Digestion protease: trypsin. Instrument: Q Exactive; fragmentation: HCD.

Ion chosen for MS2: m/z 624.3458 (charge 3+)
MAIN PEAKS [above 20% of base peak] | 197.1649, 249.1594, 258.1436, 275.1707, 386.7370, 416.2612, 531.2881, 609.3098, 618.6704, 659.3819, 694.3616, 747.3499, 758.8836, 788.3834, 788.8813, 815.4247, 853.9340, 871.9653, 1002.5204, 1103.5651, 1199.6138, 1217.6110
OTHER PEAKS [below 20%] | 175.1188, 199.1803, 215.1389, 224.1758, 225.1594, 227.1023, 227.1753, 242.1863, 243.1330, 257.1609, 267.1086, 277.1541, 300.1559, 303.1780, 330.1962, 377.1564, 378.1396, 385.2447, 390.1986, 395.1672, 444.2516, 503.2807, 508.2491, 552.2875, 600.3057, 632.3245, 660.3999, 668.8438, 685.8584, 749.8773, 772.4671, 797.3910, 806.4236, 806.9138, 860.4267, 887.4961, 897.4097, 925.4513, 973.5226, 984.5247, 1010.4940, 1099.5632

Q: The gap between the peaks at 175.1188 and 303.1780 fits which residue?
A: The two peaks differ by 128.0592; this matches glutamine (Q), residue mass 128.0586.

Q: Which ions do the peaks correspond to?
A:
815.4247  y14^2
694.3616  y12^2
531.2881  y4
758.8836  y13^2
659.3819  y5
386.7370  y6^2
416.2612  y3
1217.6110  y10
1103.5651  y9
871.9653  y15^2
618.6704  parent-NH3^3
1002.5204  y8
609.3098  y10^2
1099.5632  b10
772.4671  y6
887.4961  y7
749.8773  y13-H2O^2
175.1188  y1
300.1559  int(LEG)
806.9138  y14-NH3^2
242.1863  b2
330.1962  y5^2
444.2516  y7^2
243.1330  int(LE)
600.3057  y10-H2O^2
806.4236  y14-H2O^2
199.1803  int(IL-CO)
303.1780  y2
224.1758  b2-H2O
227.1753  int(IL)
552.2875  y9^2
225.1594  b2-NH3
215.1389  int(LE-CO)

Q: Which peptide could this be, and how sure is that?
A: KILEGLNTDDLKDLQR (confident)
Another precursor seems to contribute: YLQEHPELIDEIDQK (3+), giving y2 275.1707, b2 277.1541, y3 390.1986, y4 503.2807, y5 632.3245, y6 747.3499, b7 897.4097, y8 973.5226, b8 1010.4940, y10 1199.6138